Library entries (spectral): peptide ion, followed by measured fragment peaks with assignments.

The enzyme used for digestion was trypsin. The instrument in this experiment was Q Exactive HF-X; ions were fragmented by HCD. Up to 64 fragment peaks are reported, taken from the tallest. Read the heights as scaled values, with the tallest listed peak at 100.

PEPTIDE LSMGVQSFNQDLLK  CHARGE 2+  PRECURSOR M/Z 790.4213
1350.7043 -- 13.9
1248.6733 -- 48.2 "y11"
1236.6611 -- 15.4
1191.6516 -- 16.2 "y10"
1150.6030 -- 10.5
1135.6163 -- 40.6
1092.5825 -- 78.7 "y9"
1075.5585 -- 56.7 "y9-NH3"
1074.5748 -- 17.5 "y9-H2O"
1064.5768 -- 63.7
964.5226 -- 100.0 "y8"
949.5485 -- 28.4
877.4898 -- 35.4 "y7"
836.4614 -- 43.8
730.4194 -- 34.9 "y6"
729.3749 -- 14.7
707.4199 -- 30.5
636.3828 -- 15.2
537.7908 -- 14.8 "y9-H2O(2+)"
537.3104 -- 40.7
497.2458 -- 11.0
488.3152 -- 11.4 "y4"
488.2440 -- 10.7
470.2462 -- 13.4 "b5-H2O"
460.2628 -- 23.3
444.2141 -- 10.3
402.1661 -- 9.4
390.2405 -- 23.9
389.1901 -- 28.0 "b4"
375.1737 -- 27.9 "internal SMGV"
373.2849 -- 17.9 "y3"
357.1638 -- 15.8
347.1805 -- 21.8
343.1644 -- 18.6
330.1722 -- 17.3
327.1348 -- 12.6
320.1645 -- 9.9
314.1569 -- 15.8 "b3-H2O"
289.1911 -- 16.6
288.1455 -- 15.0
285.1602 -- 9.7 "internal GVQ"
276.1052 -- 24.9 "internal SMG"
260.2000 -- 18.0 "y2"
260.1485 -- 9.2
244.0963 -- 11.7 "internal QD"
229.1215 -- 69.5 "internal DL"
228.1380 -- 10.7 "internal VQ"
218.1538 -- 11.2
217.0842 -- 9.5
216.1009 -- 37.5 "internal QS"
201.1263 -- 88.5 "b2"
198.0900 -- 9.6 "internal QS-H2O"
191.0870 -- 9.7
189.0721 -- 19.8 "internal MG"
188.1059 -- 14.3 "internal QS-CO"
183.1159 -- 9.6 "b2-H2O"
173.1309 -- 18.5 "a2"
147.1150 -- 40.7 "y1"
136.0777 -- 13.2
130.0883 -- 14.3 "y1-NH3"
129.1044 -- 36.5 "y1-H2O"
120.0830 -- 14.6 "F immonium"
104.0547 -- 53.7 "M immonium"
101.0728 -- 10.0 "Q immonium"
Est. probability: 0.99